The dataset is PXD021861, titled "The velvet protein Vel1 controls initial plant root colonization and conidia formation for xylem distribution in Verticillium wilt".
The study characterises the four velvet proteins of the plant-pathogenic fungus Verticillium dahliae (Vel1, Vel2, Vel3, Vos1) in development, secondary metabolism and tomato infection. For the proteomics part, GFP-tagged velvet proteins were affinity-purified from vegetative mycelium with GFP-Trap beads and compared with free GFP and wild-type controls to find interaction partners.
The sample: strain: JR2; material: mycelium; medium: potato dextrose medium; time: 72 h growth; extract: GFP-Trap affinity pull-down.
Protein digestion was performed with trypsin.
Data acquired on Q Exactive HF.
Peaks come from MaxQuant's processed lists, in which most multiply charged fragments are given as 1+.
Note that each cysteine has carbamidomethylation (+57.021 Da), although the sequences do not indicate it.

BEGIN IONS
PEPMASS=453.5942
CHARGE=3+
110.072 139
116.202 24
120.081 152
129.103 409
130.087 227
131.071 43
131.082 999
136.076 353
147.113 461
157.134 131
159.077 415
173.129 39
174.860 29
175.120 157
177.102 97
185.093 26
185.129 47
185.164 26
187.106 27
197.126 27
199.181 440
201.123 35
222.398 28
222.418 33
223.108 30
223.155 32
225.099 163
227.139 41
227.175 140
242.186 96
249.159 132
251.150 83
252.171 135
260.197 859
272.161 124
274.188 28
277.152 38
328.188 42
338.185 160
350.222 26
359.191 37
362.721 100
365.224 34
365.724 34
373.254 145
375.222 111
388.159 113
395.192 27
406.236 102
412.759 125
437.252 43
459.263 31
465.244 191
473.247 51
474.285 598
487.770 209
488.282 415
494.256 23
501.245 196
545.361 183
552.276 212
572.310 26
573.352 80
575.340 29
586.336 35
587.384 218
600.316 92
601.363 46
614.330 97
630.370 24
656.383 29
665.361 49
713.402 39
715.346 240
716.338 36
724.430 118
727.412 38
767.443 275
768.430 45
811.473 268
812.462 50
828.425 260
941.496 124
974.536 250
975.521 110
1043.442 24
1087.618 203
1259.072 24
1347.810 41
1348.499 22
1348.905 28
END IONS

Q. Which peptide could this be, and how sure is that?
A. SALLYSHLVDLK, confident, 99%

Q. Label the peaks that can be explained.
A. 110.072 [H immonium] | 129.103 [y1-H2O] | 130.087 [y1-NH3] | 131.082 [a2] | 136.076 [Y immonium] | 147.113 [y1] | 157.134 [int AL-CO] | 159.077 [b2] | 185.129 [int AL] | 199.181 [int LL-CO] | 223.155 [int HL-CO] | 225.099 [int SH] | 227.175 [int LL] | 242.186 [y2-H2O] | 251.150 [int HL] | 260.197 [y2] | 272.161 [b3] | 328.188 [int LVD] | 338.185 [int SHL] | 350.222 [int HLV] | 362.721 [y6(2+)] | 375.222 [y3] | 388.159 [int YSH] | 406.236 [y7(2+)] | 437.252 [int SHLV] | 465.244 [int HLVD] | 474.285 [y4] | 487.770 [y8(2+)] | 501.245 [int LYSH] | 587.384 [y5] | 724.430 [y6] | 811.473 [y7] | 974.536 [y8] | 1087.618 [y9]